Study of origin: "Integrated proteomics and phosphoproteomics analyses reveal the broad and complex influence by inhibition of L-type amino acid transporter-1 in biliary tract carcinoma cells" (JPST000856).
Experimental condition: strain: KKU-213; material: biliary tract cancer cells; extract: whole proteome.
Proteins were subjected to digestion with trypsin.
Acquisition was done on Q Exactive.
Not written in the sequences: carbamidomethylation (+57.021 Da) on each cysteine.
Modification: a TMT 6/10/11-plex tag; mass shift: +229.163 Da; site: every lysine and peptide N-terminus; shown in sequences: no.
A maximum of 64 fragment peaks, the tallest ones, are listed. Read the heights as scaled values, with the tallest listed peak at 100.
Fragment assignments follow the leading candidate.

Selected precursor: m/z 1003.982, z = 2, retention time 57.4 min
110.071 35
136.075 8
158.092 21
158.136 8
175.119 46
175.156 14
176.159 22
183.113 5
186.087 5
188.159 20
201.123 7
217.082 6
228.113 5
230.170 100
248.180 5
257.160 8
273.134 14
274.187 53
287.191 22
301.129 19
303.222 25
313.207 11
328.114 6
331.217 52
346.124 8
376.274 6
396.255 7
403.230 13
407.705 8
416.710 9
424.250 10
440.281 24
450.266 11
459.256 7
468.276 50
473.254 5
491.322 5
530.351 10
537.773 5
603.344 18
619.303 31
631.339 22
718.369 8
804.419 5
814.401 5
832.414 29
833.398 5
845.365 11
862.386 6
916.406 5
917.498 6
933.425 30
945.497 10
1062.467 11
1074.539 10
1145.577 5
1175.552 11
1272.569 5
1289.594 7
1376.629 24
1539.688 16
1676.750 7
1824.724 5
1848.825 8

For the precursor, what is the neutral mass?
2005.949 Da, obtained as 2 × (m/z − 1.00728).

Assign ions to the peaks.
| m/z | ion |
|---|---|
| 110.071 | H immonium |
| 136.075 | Y immonium |
| 158.092 | y1-NH3 |
| 175.119 | y1 |
| 186.087 | int AN |
| 217.082 | int ES |
| 230.170 | tag ion |
| 257.160 | y2-NH3 |
| 273.134 | int HY-CO |
| 274.187 | y2 |
| 301.129 | int HY |
| 303.222 | a1 |
| 328.114 | int ESE-H2O |
| 331.217 | b1 |
| 346.124 | int ESE |
| 403.230 | y3 |
| 440.281 | a2 |
| 450.266 | b2-H2O |
| 468.276 | b2 |
| 537.773 | b7++ |
| 603.344 | a3 |
| 619.303 | y5 |
| 631.339 | b3 |
| 718.369 | b4 |
| 804.419 | a5 |
| 814.401 | b5-H2O |
| 832.414 | b5 |
| 845.365 | y7-NH3 |
| 862.386 | y7 |
| 916.406 | y8-NH3 |
| 917.498 | a6 |
| 933.425 | y8 |
| 945.497 | b6 |
| 1062.467 | y9 |
| 1074.539 | b7 |
| 1145.577 | b8 |
| 1175.552 | y10 |
| 1272.569 | y11-NH3 |
| 1289.594 | y11 |
| 1376.629 | y12 |
| 1539.688 | y13 |
| 1676.750 | y14 |

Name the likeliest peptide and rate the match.
* THYSNIEANESEEVR, probability 99%

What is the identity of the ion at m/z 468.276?
m/z 468.276 corresponds to b2, i.e. the first 2 residues (TH), charge 1+.

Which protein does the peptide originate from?
Calpain small subunit 1 (CAPNS1, P04632), residues 85 to 99.

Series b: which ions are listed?
b1, b2, b3, b4, b5, b6, b7 and b8.

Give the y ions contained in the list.
y1, y2, y3, y5, y7, y8, y9, y10, y11, y12, y13 and y14.